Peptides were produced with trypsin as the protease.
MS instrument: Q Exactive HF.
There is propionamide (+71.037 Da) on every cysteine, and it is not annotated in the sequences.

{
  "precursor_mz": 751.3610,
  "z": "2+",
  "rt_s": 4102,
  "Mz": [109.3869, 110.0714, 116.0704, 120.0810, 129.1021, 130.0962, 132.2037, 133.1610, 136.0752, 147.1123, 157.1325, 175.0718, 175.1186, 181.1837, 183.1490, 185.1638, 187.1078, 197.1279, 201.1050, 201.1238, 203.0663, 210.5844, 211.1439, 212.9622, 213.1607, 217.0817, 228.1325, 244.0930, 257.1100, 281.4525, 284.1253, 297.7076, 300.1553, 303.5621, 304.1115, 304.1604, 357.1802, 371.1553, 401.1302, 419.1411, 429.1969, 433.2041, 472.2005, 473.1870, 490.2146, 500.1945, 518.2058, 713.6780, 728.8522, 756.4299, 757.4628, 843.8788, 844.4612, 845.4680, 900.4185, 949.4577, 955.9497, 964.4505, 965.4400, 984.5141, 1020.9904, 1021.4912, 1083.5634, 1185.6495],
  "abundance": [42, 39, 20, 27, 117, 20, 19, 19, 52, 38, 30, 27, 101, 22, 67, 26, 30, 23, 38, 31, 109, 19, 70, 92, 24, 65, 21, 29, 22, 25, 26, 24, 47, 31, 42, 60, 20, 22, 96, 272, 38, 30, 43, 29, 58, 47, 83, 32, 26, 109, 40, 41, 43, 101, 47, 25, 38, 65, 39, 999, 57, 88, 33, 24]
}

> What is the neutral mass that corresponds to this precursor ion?
With 1.00728 as the proton mass, (m/z − 1.00728) × 2 = 1500.707 Da.

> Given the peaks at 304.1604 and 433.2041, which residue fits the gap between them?
They sit 129.0437 apart, and that matches glutamate (E) (residue mass 129.0426).

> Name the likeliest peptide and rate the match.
{"SDTDVPMPLIEER": 0.99}

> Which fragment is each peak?
175.1186 = y1; 304.1604 = y2; 433.2041 = y3; 756.4299 = y6; 984.5141 = y8; 203.0663 = b2; 304.1115 = b3; 419.1411 = b4; 518.2058 = b5; 401.1302 = b4-H2O; 500.1945 = b5-H2O; 175.0718 = a2; 490.2146 = a5; 183.1490 = internal PL-CO; 197.1279 = internal VP; 211.1439 = internal PL; 217.0817 = internal DT